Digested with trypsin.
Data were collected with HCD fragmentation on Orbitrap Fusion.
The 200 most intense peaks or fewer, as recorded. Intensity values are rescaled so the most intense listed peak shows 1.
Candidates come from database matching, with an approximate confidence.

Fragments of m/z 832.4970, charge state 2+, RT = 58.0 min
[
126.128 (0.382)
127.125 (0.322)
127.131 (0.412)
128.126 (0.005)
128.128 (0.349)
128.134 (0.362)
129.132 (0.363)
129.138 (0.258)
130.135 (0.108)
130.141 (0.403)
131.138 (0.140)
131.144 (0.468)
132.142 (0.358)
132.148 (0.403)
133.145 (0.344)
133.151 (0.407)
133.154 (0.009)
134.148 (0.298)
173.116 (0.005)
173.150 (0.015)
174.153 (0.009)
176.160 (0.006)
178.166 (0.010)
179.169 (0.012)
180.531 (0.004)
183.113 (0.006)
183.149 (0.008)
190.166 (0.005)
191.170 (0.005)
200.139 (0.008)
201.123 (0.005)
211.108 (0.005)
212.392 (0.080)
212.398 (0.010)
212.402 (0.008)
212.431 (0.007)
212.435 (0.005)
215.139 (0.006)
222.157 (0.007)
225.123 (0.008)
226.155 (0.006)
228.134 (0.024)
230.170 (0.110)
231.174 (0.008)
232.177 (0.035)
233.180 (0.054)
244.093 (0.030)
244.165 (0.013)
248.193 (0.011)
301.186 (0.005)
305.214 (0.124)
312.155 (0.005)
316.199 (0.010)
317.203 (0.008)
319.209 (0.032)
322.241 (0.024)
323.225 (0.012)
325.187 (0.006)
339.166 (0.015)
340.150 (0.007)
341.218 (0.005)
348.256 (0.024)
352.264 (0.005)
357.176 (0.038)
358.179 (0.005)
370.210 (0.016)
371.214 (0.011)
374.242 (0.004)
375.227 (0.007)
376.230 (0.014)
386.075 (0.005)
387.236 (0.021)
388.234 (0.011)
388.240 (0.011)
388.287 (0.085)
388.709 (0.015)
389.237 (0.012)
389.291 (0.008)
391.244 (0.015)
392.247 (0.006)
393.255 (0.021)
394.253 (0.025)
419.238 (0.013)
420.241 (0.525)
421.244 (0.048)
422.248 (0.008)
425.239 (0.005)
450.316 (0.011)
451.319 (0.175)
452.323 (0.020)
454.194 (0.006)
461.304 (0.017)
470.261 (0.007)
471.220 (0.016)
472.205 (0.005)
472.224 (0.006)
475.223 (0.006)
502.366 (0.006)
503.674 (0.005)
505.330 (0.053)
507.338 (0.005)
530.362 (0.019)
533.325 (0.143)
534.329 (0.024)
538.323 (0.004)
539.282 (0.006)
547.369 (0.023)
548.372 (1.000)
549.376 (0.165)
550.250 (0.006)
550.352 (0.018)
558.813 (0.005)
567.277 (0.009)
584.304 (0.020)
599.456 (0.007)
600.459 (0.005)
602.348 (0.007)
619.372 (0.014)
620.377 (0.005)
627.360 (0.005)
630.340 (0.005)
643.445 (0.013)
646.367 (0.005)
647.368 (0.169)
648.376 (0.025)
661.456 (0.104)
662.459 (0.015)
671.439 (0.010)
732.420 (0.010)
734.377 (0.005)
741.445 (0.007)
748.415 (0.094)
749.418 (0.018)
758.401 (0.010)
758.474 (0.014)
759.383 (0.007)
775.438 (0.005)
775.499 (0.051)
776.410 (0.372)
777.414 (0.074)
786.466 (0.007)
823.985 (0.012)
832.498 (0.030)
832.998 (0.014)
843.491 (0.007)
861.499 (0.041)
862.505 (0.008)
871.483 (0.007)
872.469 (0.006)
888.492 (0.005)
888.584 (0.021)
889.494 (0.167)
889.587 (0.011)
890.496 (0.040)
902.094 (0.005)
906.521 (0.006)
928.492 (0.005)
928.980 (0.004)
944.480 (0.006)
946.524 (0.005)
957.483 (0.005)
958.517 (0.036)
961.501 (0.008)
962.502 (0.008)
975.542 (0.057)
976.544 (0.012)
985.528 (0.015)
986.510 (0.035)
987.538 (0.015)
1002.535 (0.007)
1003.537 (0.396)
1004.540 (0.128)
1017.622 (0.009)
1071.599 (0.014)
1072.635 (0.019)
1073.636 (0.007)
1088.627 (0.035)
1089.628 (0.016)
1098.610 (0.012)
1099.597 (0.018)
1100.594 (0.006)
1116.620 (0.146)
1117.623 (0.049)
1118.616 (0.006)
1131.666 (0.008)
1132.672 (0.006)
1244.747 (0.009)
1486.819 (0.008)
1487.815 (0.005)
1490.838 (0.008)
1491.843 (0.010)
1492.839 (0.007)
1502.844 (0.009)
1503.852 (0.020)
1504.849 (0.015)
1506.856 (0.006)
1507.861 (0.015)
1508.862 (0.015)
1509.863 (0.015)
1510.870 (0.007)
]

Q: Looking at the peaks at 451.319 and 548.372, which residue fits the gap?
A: A difference of 97.053 is observed; it matches proline (P), residue mass 97.053.

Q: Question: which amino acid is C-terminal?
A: Residue: lysine (K).

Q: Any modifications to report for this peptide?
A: Yes. Reportable: a TMTpro tag on the N-terminus and a TMTpro tag on K9.

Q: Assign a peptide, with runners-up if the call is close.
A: [TMTpro]-DINELNLPK[TMTpro] 99%

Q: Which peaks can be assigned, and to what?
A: 451.319 is y1 | 548.372 is y2 | 661.456 is y3 | 775.499 is y4 | 888.584 is y5 | 1017.622 is y6 | 1131.666 is y7 | 1244.747 is y8 | 420.241 is b1 | 533.325 is b2 | 647.368 is b3 | 776.410 is b4 | 889.494 is b5 | 1003.537 is b6 | 1116.620 is b7 | 530.362 is y2-H2O | 643.445 is y3-H2O | 758.474 is y4-NH3 | 630.340 is b3-NH3 | 758.401 is b4-H2O | 759.383 is b4-NH3 | 871.483 is b5-H2O | 872.469 is b5-NH3 | 985.528 is b6-H2O | 986.510 is b6-NH3 | 1098.610 is b7-H2O | 1099.597 is b7-NH3 | 505.330 is a2 | 619.372 is a3 | 748.415 is a4 | 861.499 is a5 | 975.542 is a6 | 1088.627 is a7 | 823.985 is precursor-NH3++ | 832.498 is precursor++ | 200.139 is int(IN-CO) | 228.134 is int(IN) | 244.093 is int(NE) | 325.187 is int(NLP) | 339.166 is int(INE-H2O) | 341.218 is int(LNL) | 357.176 is int(INE) | 470.261 is int(INEL) | 471.220 is int(NELN) | 305.214 is cleaved tag | 126.128 is tag reporter | 127.125 is tag reporter | 127.131 is tag reporter | 128.126 is tag reporter | 128.128 is tag reporter | 128.134 is tag reporter | 129.132 is tag reporter | 129.138 is tag reporter | 130.135 is tag reporter | 130.141 is tag reporter | 131.138 is tag reporter | 131.144 is tag reporter | 132.142 is tag reporter | 132.148 is tag reporter | 133.145 is tag reporter | 133.151 is tag reporter | 133.154 is tag reporter | 134.148 is tag reporter | 358.179 is int(INE) 13C | 421.244 is b1 13C | 422.248 is b1 13C2 | 452.323 is y1 13C | 472.224 is int(NELN) 13C | 534.329 is b2 13C | 549.376 is y2 13C | 620.377 is a3 13C | 648.376 is b3 13C | 662.459 is y3 13C | 749.418 is a4 13C | 777.414 is b4 13C | 832.998 is precursor++ 13C | 862.505 is a5 13C | 889.587 is y5 13C | 890.496 is b5 13C | 976.544 is a6 13C | 1004.540 is b6 13C | 1089.628 is a7 13C | 1100.594 is b7-NH3 13C | 1117.623 is b7 13C | 1132.672 is y7 13C